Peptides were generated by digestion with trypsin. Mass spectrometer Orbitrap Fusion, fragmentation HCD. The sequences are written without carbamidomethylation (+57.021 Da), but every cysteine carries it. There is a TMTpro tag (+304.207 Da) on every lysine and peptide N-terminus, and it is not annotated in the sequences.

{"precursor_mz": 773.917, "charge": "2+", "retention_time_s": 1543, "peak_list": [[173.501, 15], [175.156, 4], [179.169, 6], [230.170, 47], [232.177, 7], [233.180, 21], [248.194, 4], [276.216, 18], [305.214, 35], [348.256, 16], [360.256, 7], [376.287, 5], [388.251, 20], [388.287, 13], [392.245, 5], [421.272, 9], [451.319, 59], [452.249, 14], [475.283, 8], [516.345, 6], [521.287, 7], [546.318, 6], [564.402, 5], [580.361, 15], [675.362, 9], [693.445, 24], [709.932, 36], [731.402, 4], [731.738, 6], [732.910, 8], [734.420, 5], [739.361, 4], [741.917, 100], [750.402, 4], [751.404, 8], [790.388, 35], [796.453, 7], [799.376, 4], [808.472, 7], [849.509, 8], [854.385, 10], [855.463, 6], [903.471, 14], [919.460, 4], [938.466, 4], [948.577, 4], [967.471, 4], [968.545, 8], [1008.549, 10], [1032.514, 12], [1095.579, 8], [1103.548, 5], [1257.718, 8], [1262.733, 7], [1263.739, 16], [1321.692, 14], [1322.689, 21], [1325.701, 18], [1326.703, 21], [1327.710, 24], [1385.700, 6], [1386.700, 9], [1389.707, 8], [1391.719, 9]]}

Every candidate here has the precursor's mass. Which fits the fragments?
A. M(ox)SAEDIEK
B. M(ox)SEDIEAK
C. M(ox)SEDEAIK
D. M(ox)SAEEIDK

Best fit: A
A count of matched b and y ions gives 10 for A, 4 for B, 5 for C and 6 for D.

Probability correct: 0.99
Ions assigned: 451.319 -> y1+, 580.361 -> y2+, 693.445 -> y3+, 808.472 -> y4+, 1008.549 -> y6+, 1095.579 -> y7+, 452.249 -> b1+, 739.361 -> b4+, 854.385 -> b5+, 967.471 -> b6+, 475.283 -> b2-CH4SO+, 546.318 -> b3-CH4SO+, 675.362 -> b4-CH4SO+, 790.388 -> b5-CH4SO+, 903.471 -> b6-CH4SO+, 1032.514 -> b7-CH4SO+, 741.917 -> parent-CH4SO++, 305.214 -> intact tag